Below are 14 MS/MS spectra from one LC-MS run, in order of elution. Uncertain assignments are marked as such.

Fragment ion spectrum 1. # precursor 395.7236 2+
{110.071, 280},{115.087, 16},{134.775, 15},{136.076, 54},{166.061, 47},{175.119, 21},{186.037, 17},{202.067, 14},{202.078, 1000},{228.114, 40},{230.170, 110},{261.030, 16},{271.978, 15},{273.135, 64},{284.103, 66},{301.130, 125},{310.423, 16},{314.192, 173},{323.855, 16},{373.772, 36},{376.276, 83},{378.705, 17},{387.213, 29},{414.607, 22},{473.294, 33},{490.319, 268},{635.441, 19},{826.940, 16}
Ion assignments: no assignments
Best match: unknown

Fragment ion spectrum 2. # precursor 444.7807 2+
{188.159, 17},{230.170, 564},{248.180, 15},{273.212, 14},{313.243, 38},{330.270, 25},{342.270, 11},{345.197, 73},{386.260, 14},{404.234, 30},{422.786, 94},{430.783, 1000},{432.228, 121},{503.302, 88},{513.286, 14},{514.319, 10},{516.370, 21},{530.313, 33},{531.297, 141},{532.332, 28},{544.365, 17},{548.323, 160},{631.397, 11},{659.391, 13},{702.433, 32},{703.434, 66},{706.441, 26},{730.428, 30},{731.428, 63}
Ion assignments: no assignments
Best match: not identified

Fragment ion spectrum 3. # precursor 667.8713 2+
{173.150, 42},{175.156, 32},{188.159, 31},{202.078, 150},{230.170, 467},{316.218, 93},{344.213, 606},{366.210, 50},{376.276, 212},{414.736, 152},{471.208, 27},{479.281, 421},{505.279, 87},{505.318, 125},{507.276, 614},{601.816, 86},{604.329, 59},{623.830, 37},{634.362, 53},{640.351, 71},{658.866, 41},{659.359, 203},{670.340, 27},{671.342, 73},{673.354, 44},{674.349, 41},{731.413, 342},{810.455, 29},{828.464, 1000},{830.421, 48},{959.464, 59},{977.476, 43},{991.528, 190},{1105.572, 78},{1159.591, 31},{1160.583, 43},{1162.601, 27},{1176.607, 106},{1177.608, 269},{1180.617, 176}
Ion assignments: 376.276 (y1 +K(tmt)), 505.318 (y2 +E), 634.362 (y3 +E), 731.413 (y4 +P), 366.210 (y4^2), 828.464 (y5 +P), 414.736 (y5^2), 991.528 (y6 +Y), 344.213 (b1 +(tmt)-N), 507.276 (b2 +Y), 604.329 (b3 +P), 830.421 (b5 +PE), 959.464 (b6 +E), 810.455 (y5-H2O), 316.218 (a1), 479.281 (a2), 658.866 (parent-H2O^2), 659.359 (parent-NH3^2), 230.170 (whole tag)
Best match: (tmt)-NYPPEEK(tmt)
Probability correct: 90%
Other contenders: n/a
Chemical formula: C55[13C]8H97N11[15N]2O18; Mass error: -0.2 ppm; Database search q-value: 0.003

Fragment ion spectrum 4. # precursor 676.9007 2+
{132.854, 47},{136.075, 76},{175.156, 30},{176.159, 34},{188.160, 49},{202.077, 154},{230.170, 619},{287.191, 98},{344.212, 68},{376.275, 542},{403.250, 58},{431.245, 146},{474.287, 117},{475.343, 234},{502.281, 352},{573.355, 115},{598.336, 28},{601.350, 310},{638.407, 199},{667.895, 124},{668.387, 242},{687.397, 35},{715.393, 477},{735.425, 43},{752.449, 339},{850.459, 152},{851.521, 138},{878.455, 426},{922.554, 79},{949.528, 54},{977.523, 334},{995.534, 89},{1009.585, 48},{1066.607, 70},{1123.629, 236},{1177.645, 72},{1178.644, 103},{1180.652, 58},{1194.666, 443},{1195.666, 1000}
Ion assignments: 376.275 (y1 +K(tmt)), 475.343 (y2 +V), 638.407 (y3 +Y), 752.449 (y4 +N), 851.521 (y5 +V), 922.554 (y6 +A), 1009.585 (y7 +S), 1066.607 (y8 +G), 287.191 (b1 +(tmt)-G), 344.212 (b2 +G), 431.245 (b3 +S), 502.281 (b4 +A), 601.350 (b5 +V), 715.393 (b6 +N), 878.455 (b7 +Y), 977.523 (b8 +V), 735.425 (y4-NH3), 403.250 (a3), 474.287 (a4), 573.355 (a5), 687.397 (a6), 850.459 (a7), 949.528 (a8), 667.895 (parent-H2O^2), 668.387 (parent-NH3^2), 136.075 (imm Y), 230.170 (whole tag)
Best match: (tmt)-GGSAVNYVK(tmt)
Probability correct: 99%
Other contenders: n/a
Chemical formula: C55[13C]8H103N13[15N]2O17; Mass error: +0.2 ppm; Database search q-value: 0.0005

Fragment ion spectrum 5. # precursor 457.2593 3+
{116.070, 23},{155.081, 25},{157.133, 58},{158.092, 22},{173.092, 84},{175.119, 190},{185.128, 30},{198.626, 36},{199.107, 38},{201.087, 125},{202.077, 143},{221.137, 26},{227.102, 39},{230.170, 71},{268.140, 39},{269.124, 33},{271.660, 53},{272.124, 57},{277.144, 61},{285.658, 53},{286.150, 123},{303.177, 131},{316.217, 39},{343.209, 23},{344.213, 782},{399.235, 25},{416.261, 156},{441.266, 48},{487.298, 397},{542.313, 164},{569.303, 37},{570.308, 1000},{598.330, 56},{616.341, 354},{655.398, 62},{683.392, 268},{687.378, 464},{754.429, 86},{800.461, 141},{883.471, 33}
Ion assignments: 175.119 (y1 +R), 303.177 (y2 +Q), 416.261 (y3 +I), 487.298 (y4 +A), 616.341 (y5 +E), 687.378 (y6 +A), 800.461 (y7 +I), 344.213 (b1 +(tmt)-N), 441.266 (b2 +P), 570.308 (b3 +E), 683.392 (b4 +I), 754.429 (b5 +A), 883.471 (b6 +E), 158.092 (y1-NH3), 286.150 (y2-NH3), 399.235 (y3-NH3), 598.330 (y5-H2O), 316.217 (a1), 542.313 (a3), 655.398 (a4), 157.133 (internal IA-CO), 173.092 (internal AE-CO), 185.128 (internal IA), 199.107 (internal PE-CO), 201.087 (internal AE), 227.102 (internal PE), 272.124 (internal AEA), 230.170 (whole tag)
Best match: (tmt)-NPEIAEAIQR
Probability correct: 99%
Other contenders: n/a
Chemical formula: C56[13C]4H101N16[15N]O19; Mass error: -0.3 ppm; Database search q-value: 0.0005

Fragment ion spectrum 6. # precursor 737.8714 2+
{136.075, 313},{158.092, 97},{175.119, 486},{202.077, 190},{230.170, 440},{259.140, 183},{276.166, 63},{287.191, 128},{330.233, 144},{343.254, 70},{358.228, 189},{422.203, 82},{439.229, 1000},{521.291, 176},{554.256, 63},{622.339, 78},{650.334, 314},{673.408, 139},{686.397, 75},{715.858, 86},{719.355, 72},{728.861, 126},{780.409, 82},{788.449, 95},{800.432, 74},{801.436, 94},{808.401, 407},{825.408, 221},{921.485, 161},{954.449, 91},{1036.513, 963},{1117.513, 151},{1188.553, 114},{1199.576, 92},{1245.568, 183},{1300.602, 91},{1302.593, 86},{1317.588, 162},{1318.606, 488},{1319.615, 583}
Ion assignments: 175.119 (y1 +R), 276.166 (y2 +T), 439.229 (y3 +Y), 554.256 (y4 +D), 825.408 (y7 +SAL), 954.449 (y8 +E), 1117.513 (y9 +Y), 1188.553 (y10 +A), 287.191 (b1 +(tmt)-G), 358.228 (b2 +A), 521.291 (b3 +Y), 650.334 (b4 +E), 808.401 (b6 +SA), 921.485 (b7 +L), 1036.513 (b8 +D), 1199.576 (b9 +Y), 158.092 (y1-NH3), 259.140 (y2-NH3), 422.203 (y3-NH3), 719.355 (b5-H2O), 330.233 (a2), 622.339 (a4), 780.409 (a6), 728.861 (parent-H2O^2), 136.075 (imm Y), 230.170 (whole tag)
Best match: (tmt)-GAYESALDYTR
Probability correct: 99%
Other contenders: n/a
Chemical formula: C62[13C]4H100N15[15N]O22; Mass error: -1.4 ppm; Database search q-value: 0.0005

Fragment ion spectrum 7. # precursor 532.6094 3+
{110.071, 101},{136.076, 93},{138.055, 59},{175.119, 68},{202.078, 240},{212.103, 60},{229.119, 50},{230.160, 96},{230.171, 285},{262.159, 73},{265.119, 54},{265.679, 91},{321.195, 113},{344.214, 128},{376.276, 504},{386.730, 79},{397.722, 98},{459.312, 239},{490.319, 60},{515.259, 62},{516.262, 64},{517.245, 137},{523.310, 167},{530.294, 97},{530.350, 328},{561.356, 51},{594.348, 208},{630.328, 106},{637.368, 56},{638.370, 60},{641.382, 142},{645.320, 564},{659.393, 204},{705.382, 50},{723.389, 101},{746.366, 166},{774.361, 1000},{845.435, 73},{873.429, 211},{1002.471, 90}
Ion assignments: 376.276 (y1 +K(tmt)), 523.310 (y2 +M(ox)), 262.159 (y2^2), 594.348 (y3 +A), 723.389 (y4 +E), 344.214 (b1 +(tmt)-N), 530.294 (b2 +W), 645.320 (b3 +D), 774.361 (b4 +E), 873.429 (b5 +V), 1002.471 (b6 +E), 459.312 (y2-CH4SO), 230.160 (y2-CH4SO^2), 530.350 (y3-CH4SO), 659.393 (y4-CH4SO), 705.382 (y4-H2O), 746.366 (a4), 845.435 (a5), 229.119 (internal EV), 230.171 (whole tag)
Best match: (tmt)-NWDEVEAM(ox)K(tmt)
Probability correct: 99%
Other contenders: n/a
Chemical formula: C64[13C]8H112N14[15N]2O22S; Mass error: -0.2 ppm; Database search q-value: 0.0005

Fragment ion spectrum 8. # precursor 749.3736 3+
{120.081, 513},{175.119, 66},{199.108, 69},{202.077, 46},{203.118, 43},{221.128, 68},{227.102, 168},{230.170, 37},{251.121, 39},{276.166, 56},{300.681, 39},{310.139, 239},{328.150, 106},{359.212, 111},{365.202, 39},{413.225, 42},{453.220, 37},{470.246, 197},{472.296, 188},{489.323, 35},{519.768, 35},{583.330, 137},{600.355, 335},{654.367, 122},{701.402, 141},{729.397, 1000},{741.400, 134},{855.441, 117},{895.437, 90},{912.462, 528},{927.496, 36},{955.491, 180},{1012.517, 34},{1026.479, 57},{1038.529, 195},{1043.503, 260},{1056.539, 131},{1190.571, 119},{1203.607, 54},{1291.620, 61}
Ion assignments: 175.119 (y1 +R), 276.166 (y2 +T), 413.225 (y3 +H), 470.246 (y4 +G), 583.330 (y5 +I), 654.367 (y6 +A), 741.400 (y7 +S), 855.441 (y8 +N), 912.462 (y9 +G), 1043.503 (y10 +M), 1190.571 (y11 +F), 1291.620 (y12 +T), 359.212 (b1 +(tmt)-E), 472.296 (b2 +I), 600.355 (b3 +Q), 729.397 (b4 +E), 955.491 (b6 +PE), 1056.539 (b7 +T), 1203.607 (b8 +F), 453.220 (y4-NH3), 895.437 (y9-NH3), 1026.479 (y10-NH3), 1038.529 (b7-H2O), 701.402 (a4), 927.496 (a6), 199.108 (internal EP-CO), 227.102 (internal EP), 310.139 (internal PET-H2O), 328.150 (internal PET), 120.081 (imm F), 230.170 (whole tag)
Best match: (tmt)-EIQEPETFMGNSAIGHTR
Probability correct: 99%
Other contenders: n/a
Chemical formula: C93[13C]4H153N26[15N]O32S; Mass error: -0.5 ppm; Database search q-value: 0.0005

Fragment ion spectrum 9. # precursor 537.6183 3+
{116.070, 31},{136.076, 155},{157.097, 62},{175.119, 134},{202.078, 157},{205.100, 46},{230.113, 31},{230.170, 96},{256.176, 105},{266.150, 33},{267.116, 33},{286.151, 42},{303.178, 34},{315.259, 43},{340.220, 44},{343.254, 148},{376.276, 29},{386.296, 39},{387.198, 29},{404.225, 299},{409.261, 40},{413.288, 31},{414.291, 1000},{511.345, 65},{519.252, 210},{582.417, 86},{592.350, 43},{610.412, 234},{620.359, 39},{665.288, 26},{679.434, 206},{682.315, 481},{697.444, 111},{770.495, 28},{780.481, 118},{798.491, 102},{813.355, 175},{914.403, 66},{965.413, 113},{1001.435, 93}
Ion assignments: 175.119 (y1 +R), 303.178 (y2 +Q), 404.225 (y3 +T), 519.252 (y4 +D), 682.315 (y5 +Y), 813.355 (y6 +M), 914.403 (y7 +T), 1001.435 (y8 +S), 343.254 (b1 +(tmt)-L), 414.291 (b2 +A), 511.345 (b3 +P), 610.412 (b4 +V), 697.444 (b5 +S), 798.491 (b6 +T), 286.151 (y2-NH3), 387.198 (y3-NH3), 665.288 (y5-NH3), 679.434 (b5-H2O), 780.481 (b6-H2O), 315.259 (a1), 386.296 (a2), 582.417 (a4), 770.495 (a6), 230.113 (internal TQ), 136.076 (imm Y), 230.170 (whole tag)
Best match: (tmt)-LAPVSTMYDTQR
Probability correct: 99%
Other contenders: n/a
Chemical formula: C67[13C]4H116N17[15N]O22S; Mass error: -0.4 ppm; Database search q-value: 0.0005

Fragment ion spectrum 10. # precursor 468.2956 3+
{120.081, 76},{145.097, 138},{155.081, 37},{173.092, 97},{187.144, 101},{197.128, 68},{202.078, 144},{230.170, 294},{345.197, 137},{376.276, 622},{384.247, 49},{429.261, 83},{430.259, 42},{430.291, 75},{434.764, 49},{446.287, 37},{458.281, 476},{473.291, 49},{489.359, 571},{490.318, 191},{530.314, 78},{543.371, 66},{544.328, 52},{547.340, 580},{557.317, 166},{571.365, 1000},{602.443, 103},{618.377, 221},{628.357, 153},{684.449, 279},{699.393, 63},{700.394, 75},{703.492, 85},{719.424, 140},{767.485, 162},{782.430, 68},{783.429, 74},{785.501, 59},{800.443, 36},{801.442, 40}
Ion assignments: 376.276 (y1 +K(tmt)), 490.318 (y2 +N), 547.340 (y3 +G), 618.377 (y4 +A), 719.424 (y5 +T), 345.197 (b1 +(tmt)-D), 458.281 (b2 +I), 571.365 (b3 +L), 684.449 (b4 +I), 785.501 (b5 +T), 530.314 (y3-NH3), 767.485 (b5-H2O), 543.371 (a3), 145.097 (internal TA-CO), 155.081 (internal TA-H2O), 173.092 (internal TA), 230.170 (whole tag)
Best match: (tmt)-DILITAGNK(tmt)
Probability correct: 99%
Other contenders: n/a
Chemical formula: C57[13C]8H113N13[15N]2O18; Mass error: +3.7 ppm; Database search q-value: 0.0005

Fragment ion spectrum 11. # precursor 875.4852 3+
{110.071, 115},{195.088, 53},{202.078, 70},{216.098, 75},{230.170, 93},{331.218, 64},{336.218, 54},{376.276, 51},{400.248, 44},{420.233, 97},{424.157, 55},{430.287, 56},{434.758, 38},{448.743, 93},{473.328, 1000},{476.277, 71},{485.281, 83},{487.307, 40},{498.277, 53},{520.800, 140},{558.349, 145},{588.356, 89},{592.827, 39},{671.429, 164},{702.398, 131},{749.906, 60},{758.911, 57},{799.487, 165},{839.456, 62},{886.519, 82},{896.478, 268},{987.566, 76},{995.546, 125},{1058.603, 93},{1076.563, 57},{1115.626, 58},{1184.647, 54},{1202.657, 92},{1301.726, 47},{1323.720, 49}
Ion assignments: 376.276 (y1 +K(tmt)), 473.328 (y2 +P), 588.356 (y3 +D), 702.398 (y4 +N), 839.456 (y5 +H), 420.233 (y5^2), 896.478 (y6 +G), 448.743 (y6^2), 995.546 (y7 +V), 498.277 (y7^2), 1323.720 (y10 +NTL), 331.218 (b1 +(tmt)-T), 430.287 (b2 +V), 487.307 (b3 +G), 558.349 (b4 +A), 671.429 (b5 +L), 799.487 (b6 +Q), 886.519 (b7 +S), 987.566 (b8 +T), 1058.603 (b9 +A), 1115.626 (b10 +G), 1202.657 (b11 +S), 1301.726 (b12 +V), 1076.563 (b20^2), 1184.647 (b11-H2O), 195.088 (internal GH), 216.098 (internal QS), 424.157 (internal GHND), 110.071 (imm H), 230.170 (whole tag)
Best match: (tmt)-TVGALQSTAGSVNTLVGHNDPK(tmt)
Probability correct: 99%
Other contenders: n/a
Chemical formula: C107[13C]8H192N30[15N]2O37; Mass error: +0.1 ppm; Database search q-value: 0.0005

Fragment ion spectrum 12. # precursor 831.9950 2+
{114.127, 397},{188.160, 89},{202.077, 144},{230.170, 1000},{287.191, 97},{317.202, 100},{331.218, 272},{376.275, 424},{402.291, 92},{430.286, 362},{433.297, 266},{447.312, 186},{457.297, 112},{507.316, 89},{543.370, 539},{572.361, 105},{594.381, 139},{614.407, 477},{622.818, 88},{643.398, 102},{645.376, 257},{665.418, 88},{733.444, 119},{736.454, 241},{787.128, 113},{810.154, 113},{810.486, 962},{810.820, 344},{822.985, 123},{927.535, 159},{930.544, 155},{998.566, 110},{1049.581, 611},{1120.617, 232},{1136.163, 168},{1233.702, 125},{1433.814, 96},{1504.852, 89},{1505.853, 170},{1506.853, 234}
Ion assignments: 376.275 (y1 +K(tmt)), 507.316 (y2 +M), 317.202 (b1 +(tmt)-S), 572.361 (b4 +VGV), 643.398 (b5 +A), 822.985 (parent-H2O^2), 230.170 (whole tag)
Best match: (tmt)-SVGVALGTIEMK(tmt)
Probability correct: 90%
Other contenders: n/a
Chemical formula: C68[13C]8H133N15[15N]2O21S; Mass error: -2.2 ppm; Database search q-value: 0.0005

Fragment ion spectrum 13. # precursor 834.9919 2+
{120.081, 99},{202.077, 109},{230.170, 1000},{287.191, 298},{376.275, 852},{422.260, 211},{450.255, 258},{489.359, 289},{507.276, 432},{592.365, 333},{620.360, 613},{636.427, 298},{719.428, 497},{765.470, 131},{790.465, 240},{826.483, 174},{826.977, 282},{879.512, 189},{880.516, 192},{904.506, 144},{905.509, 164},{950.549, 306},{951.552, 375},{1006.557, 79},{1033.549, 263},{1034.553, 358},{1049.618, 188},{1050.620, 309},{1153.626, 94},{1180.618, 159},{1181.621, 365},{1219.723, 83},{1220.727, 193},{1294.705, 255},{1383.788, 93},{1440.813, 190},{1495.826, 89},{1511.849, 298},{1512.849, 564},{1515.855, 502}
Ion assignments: 376.275 (y1 +K(tmt)), 489.359 (y2 +I), 636.427 (y3 +F), 765.470 (y4 +E), 879.512 (y5 +N), 950.549 (y6 +A), 1049.618 (y7 +V), 1219.723 (y9 +GI), 287.191 (b1 +(tmt)-G), 450.255 (b2 +Y), 507.276 (b3 +G), 620.360 (b4 +I), 719.428 (b5 +V), 790.465 (b6 +A), 904.506 (b7 +N), 1033.549 (b8 +E), 1180.618 (b9 +F), 422.260 (a2), 592.365 (a4), 826.483 (parent-NH3^2), 120.081 (imm F), 230.170 (whole tag), 880.516 (y5+i), 905.509 (b7+i)
Best match: (tmt)-GYGIVANEFIK(tmt)
Probability correct: 99%
Other contenders: n/a
Chemical formula: C73[13C]8H127N15[15N]2O20; Mass error: +2.4 ppm; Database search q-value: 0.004

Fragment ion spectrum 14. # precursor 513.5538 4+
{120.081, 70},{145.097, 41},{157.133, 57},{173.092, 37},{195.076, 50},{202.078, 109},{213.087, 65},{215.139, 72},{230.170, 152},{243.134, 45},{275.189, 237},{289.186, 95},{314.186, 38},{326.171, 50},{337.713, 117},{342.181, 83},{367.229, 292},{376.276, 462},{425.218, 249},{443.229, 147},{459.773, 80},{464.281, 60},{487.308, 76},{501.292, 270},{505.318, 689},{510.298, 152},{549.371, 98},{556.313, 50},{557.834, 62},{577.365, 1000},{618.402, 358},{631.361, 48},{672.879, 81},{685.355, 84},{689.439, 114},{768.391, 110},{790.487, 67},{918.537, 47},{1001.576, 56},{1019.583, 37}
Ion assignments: 376.276 (y1 +K(tmt)), 505.318 (y2 +E), 618.402 (y3 +L), 689.439 (y4 +A), 790.487 (y5 +T), 367.229 (b1 +(tmt)-H), 464.281 (b2 +P), 577.365 (b3 +L), 289.186 (b3^2), 337.713 (b4^2 +P), 918.537 (b6 +PF), 459.773 (b6^2), 1019.583 (b7 +T), 510.298 (b7^2), 631.361 (b9^2 +LE), 487.308 (y2-H2O), 1001.576 (b7-H2O), 501.292 (b7-H2O^2), 557.834 (b8-H2O^2), 672.879 (b10-H2O^2), 549.371 (a3), 145.097 (internal TA-CO), 173.092 (internal TA), 215.139 (internal TL), 243.134 (internal LE), 342.181 (internal PPF), 443.229 (internal PPFT), 556.313 (internal PPFTL), 685.355 (internal PPFTLE), 120.081 (imm F), 230.170 (whole tag)
Best match: (tmt)-HPLPPFTLETALEK(tmt)
Probability correct: 99%
Other contenders: n/a
Chemical formula: C91[13C]8H157N19[15N]2O25; Mass error: -0.4 ppm; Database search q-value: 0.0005

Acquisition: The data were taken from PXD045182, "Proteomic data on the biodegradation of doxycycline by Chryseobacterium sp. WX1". Source species: Chryseobacterium sp. P567. The sample: strain: WX1; material: cells; time: 24 h; medium: doxycycline degradation medium. Proteins were subjected to digestion with trypsin. The instrument was Orbitrap Exploris 480, and the fragmentation method was HCD.